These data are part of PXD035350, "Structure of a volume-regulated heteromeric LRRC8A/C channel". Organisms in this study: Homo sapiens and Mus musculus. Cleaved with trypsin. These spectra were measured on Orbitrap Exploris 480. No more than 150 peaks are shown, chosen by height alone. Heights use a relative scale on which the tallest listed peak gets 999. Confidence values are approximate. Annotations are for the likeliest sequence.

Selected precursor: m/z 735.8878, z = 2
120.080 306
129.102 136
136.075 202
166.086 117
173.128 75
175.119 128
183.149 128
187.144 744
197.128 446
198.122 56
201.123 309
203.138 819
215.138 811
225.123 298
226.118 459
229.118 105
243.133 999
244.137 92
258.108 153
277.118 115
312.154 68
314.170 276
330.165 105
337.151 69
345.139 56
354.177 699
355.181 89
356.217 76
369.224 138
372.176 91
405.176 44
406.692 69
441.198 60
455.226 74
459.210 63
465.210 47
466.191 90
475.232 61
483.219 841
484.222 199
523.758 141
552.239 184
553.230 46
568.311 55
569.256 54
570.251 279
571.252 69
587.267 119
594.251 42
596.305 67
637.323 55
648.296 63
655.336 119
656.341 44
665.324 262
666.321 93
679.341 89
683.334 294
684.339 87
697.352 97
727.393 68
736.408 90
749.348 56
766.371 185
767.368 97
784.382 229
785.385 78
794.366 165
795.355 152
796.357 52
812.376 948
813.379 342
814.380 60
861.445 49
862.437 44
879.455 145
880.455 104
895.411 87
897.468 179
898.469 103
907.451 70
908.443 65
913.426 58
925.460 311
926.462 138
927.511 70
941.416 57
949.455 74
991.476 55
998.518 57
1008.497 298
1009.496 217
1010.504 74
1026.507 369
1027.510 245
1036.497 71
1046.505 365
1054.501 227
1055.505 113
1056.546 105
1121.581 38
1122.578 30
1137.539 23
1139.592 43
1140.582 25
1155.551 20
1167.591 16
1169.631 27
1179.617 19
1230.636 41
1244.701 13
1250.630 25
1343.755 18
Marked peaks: 203.138 = y2, 215.138 = b2, 568.311 = b5, 697.352 = b6, 784.382 = b7, 897.468 = b8, 1026.507 = b9, 1139.592 = b10, 314.170 = y3-H2O, 197.128 = b2-H2O, 679.341 = b6-H2O, 766.371 = b7-H2O, 879.455 = b8-H2O, 1008.497 = b9-H2O, 1121.581 = b10-H2O, 1250.630 = b11-H2O, 187.144 = a2, 998.518 = a9, 312.154 = internal ESL-H2O, 330.165 = internal ESL, 345.139 = internal QES, 354.177 = internal PQQ, 356.217 = internal LEI, 372.176 = internal EIE, 459.210 = internal ESLE, 483.219 = internal PQQE, 570.251 = internal PQQES, 683.334 = internal PQQESL, 355.181 = internal PQQ isotope, 484.222 = internal PQQE isotope, 571.252 = internal PQQES isotope, 684.339 = internal PQQESL isotope, 767.368 = b7-H2O isotope, 785.385 = b7 isotope, 880.455 = b8-H2O isotope, 898.469 = b8 isotope, 1009.496 = b9-H2O isotope, 1010.504 = b9-H2O 2nd isotope, 1027.510 = b9 isotope, 1122.578 = b10-H2O isotope
Potential peptides:
#1 TLPQQESLEIELA (confidence 0.99)
Molecular formula: C64H107N15O24 | Calculated monoisotopic mass: 1469.7613 Da | Precursor mass error: -0.2 ppm | Bond coverage: 8 of 12 | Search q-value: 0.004 | Cleavage: one end was not made by the enzyme